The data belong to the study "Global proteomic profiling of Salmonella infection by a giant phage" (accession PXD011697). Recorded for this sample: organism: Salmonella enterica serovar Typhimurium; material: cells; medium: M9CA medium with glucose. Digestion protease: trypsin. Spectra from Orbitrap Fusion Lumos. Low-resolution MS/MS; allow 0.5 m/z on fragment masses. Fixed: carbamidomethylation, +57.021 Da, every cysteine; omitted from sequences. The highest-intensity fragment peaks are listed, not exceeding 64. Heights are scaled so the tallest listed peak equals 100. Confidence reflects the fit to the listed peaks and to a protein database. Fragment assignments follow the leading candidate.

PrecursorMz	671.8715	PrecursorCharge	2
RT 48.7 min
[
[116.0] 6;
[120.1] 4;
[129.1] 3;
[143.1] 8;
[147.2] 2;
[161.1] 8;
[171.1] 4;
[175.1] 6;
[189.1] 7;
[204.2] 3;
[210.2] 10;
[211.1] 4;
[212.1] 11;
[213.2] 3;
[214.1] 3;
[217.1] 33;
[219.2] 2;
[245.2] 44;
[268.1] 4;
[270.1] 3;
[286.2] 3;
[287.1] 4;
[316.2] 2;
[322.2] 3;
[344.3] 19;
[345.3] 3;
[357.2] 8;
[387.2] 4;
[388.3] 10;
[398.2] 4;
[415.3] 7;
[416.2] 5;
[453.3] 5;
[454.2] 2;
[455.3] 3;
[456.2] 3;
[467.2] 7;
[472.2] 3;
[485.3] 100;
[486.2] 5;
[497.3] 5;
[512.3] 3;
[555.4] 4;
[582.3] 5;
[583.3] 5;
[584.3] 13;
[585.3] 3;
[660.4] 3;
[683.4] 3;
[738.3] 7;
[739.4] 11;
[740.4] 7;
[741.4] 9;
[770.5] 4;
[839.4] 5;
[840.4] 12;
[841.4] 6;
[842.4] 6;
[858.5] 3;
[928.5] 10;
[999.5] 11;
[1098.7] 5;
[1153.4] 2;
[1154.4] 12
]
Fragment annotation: 485.3 -> y5 | 245.2 -> b2 | 217.1 -> a2 | 344.3 -> b3 | 584.3 -> y6 | 840.4 -> b9-H2O | 999.5 -> y11 | 928.5 -> y10 | 388.3 -> y4 | 741.4 -> b8-H2O | 467.2 -> y5-H2O | 415.3 -> b4 | 841.4 -> b9-H2O isotope | 486.2 -> y5 isotope | 1098.7 -> y12 | 120.1 -> imm(F) | 387.2 -> a4 | 770.5 -> y8 | 555.4 -> b6-H2O | 683.4 -> y7 | 660.4 -> b7 | 585.3 -> y6 isotope | 204.2 -> y2 | 472.2 -> b5 | 858.5 -> b9 | 129.1 -> y1-H2O | 147.2 -> y1 | 316.2 -> a3
Sequence: PFVAGTSVVPPSGK (0.99)
Modified residues: none
Chemical formula: C62H99N15O18
Calculated monoisotopic mass: 1341.7293 Da
Precursor mass error: -0.6 ppm
Intensity explained: 64%
Bond coverage: 11 of 13
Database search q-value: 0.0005
Measured neutral mass: 1341.728 Da